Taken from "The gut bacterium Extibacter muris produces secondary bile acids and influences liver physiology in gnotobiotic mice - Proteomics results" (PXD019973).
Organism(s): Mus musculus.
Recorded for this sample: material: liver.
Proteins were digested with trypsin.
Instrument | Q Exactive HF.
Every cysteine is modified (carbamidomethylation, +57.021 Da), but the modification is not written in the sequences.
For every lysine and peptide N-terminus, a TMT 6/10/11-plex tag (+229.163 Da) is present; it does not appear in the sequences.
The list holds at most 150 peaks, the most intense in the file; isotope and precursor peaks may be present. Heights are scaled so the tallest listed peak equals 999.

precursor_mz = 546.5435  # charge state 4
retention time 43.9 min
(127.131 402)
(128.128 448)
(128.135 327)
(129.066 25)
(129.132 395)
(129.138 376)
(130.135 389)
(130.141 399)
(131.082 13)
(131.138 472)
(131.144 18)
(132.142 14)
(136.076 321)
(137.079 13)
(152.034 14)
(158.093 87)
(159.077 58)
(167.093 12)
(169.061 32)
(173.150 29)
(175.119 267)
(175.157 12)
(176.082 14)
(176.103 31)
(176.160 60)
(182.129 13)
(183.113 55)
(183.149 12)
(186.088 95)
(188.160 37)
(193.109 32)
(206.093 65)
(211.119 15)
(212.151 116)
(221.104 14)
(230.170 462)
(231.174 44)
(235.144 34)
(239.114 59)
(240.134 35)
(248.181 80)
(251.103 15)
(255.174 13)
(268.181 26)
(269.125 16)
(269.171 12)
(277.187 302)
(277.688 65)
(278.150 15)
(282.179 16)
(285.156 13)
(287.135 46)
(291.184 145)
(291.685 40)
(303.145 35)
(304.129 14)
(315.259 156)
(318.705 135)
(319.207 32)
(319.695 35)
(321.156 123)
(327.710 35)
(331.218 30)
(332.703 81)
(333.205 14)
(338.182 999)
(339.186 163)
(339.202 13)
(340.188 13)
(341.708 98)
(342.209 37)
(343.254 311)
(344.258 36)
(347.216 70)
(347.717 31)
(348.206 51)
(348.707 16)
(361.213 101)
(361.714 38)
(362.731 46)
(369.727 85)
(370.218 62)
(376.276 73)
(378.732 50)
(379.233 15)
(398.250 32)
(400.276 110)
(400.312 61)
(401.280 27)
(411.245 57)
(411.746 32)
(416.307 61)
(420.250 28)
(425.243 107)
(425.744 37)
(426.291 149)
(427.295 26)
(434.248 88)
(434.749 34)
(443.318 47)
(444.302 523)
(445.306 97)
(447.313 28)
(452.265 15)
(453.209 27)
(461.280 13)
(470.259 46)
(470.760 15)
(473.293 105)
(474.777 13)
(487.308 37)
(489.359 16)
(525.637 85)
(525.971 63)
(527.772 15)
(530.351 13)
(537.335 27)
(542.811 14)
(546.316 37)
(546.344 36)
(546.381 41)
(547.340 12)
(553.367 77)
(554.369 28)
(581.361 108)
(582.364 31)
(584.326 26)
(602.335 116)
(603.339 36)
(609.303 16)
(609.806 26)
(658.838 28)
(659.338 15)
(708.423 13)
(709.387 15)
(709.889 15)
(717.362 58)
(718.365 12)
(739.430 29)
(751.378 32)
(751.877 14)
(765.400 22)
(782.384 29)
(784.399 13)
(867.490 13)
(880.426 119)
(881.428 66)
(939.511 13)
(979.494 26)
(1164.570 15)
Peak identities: [(175.119, "y1"), (338.182, "y2"), (453.209, "y3"), (939.511, "y5"), (470.259, "y5++"), (527.772, "y6++"), (609.303, "y7++"), (658.838, "y8++"), (751.378, "y10++"), (343.254, "b1"), (444.302, "b2"), (581.361, "b3"), (291.184, "b3++"), (341.708, "b4++"), (739.430, "b5"), (370.218, "b5++"), (867.490, "b6"), (434.248, "b6++"), (158.093, "y1-NH3"), (321.156, "y2-NH3"), (426.291, "b2-H2O"), (282.179, "b3-H2O++"), (332.703, "b4-H2O++"), (361.213, "b5-H2O++"), (425.243, "b6-H2O++"), (474.777, "b7-H2O++"), (315.259, "a1"), (416.307, "a2"), (553.367, "a3"), (131.082, "int(TG-CO)"), (159.077, "int(TG)"), (186.088, "int(GQ)"), (211.119, "int(TH-CO)"), (221.104, "int(TH-H2O)"), (239.114, "int(TH)"), (269.125, "int(TGQ-H2O)"), (285.156, "int(GQV)"), (287.135, "int(TGQ)"), (473.293, "int(KD)"), (487.308, "int(EK)"), (584.326, "int(DEK-H2O)"), (602.335, "int(DEK)"), (717.362, "int(DEKD)"), (765.400, "int(YDEK)"), (136.076, "imm(Y)"), (230.170, "cleaved tag"), (127.131, "reporter ion"), (128.128, "reporter ion"), (128.135, "reporter ion"), (129.132, "reporter ion"), (129.138, "reporter ion"), (130.135, "reporter ion"), (130.141, "reporter ion"), (131.138, "reporter ion"), (131.144, "reporter ion"), (132.142, "reporter ion 13C"), (137.079, "imm(Y) 13C"), (231.174, "cleaved tag 13C"), (291.685, "b3++ 13C"), (333.205, "b4-H2O++ 13C"), (339.186, "y2 13C"), (340.188, "y2 13C2"), (342.209, "b4++ 13C"), (344.258, "b1 13C"), (361.714, "b5-H2O++ 13C"), (425.744, "b6-H2O++ 13C"), (427.295, "b2-H2O 13C"), (434.749, "b6++ 13C"), (445.306, "b2 13C"), (470.760, "y5++ 13C"), (554.369, "a3 13C"), (582.364, "b3 13C"), (603.339, "int(DEK) 13C"), (659.338, "y8++ 13C"), (718.365, "int(DEKD) 13C"), (751.877, "y10++ 13C")]
Ranked matches:
  ITHTGQVYDEKDYR, 0.99
PTMs: only the fixed ones
Molecular formula: C91[13C]8H153N23[15N]2O30
Precursor mass error: +1.1 ppm
Source protein: NADH dehydrogenase [ubiquinone] iron-sulfur protein 6, mitochondrial (Ndufs6, P52503)
Protein positions: 31-44
Species: Mus musculus
Neutral mass: 2182.145 Da
Residues whose order the peaks leave open: E10-K11